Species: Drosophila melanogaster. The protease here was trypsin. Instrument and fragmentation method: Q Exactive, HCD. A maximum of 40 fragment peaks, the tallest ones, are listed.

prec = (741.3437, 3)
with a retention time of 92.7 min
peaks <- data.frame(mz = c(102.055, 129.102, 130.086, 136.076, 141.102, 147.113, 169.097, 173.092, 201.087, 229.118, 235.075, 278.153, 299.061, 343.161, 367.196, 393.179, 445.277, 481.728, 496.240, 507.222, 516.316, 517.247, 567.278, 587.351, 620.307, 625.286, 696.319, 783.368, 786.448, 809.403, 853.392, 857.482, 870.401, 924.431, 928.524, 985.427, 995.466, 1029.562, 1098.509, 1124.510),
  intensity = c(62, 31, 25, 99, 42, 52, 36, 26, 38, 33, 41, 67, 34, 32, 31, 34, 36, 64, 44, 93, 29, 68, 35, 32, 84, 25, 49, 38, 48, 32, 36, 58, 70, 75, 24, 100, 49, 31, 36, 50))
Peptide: APPTAEELDAELDSYINDMK - high, 98%
Monoisotopic mass: 2221.0096 Da | Bond coverage: 16 of 19 | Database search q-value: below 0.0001 | Protein: LD24793p (Ref1, Q9V3E7) | Residues whose order the peaks leave open: A1-P2, P3-T4, A5-E6
Ions assigned:
y8 985.427
imm. Y 136.076
y4 507.222
y5 620.307
b9 924.431
y7 870.401
y2 278.153
imm. E 102.055
y1 147.113
b11 1124.510
b7 696.319
b10 995.466
int(PPTAE) 496.240
a2 141.102
int(AE) 201.087
y6 783.368
b2 169.097
y9 1098.509
b6 567.278
y3 393.179
int(LD) 229.118
b8 809.403
int(IND) 343.161
b4 367.196
y1-18 129.102
int(TA) 173.092
int(PPTAEE) 625.286
y1-17 130.086